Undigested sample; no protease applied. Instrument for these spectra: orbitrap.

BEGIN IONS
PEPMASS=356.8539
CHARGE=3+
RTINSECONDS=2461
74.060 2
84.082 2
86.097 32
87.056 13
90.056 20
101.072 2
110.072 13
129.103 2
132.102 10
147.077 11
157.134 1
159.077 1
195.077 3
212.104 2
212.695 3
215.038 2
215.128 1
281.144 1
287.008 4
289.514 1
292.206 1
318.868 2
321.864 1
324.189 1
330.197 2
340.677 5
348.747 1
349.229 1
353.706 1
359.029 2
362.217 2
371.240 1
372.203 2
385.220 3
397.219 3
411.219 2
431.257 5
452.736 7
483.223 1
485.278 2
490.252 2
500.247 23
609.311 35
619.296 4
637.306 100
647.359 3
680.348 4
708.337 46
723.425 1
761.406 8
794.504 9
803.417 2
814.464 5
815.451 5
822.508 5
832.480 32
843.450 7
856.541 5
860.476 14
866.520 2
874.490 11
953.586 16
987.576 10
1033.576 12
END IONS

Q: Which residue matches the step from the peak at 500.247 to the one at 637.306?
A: That is a gap of 137.059, so it matches histidine (H) (residue mass 137.059).

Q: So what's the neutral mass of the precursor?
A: 1067.540 Da, from (m/z − 1.00728) × 3.

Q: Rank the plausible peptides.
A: RLDDHALTGA 0.99

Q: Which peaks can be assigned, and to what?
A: y1 +A at 90.056, y2 +G at 147.077, b3 +RLD at 385.220, b4 +D at 500.247, b5 +H at 637.306, b6 +A at 708.337, b7++ +L at 411.219, b9++ +TG at 490.252, b4-NH3 at 483.223, b5-H2O at 619.296, b7-H2O at 803.417, b8-H2O++ at 452.736, a5 at 609.311, a6 at 680.348, internal-TG at 159.077, immonium T at 74.060, immonium L/I at 86.097, immonium H at 110.072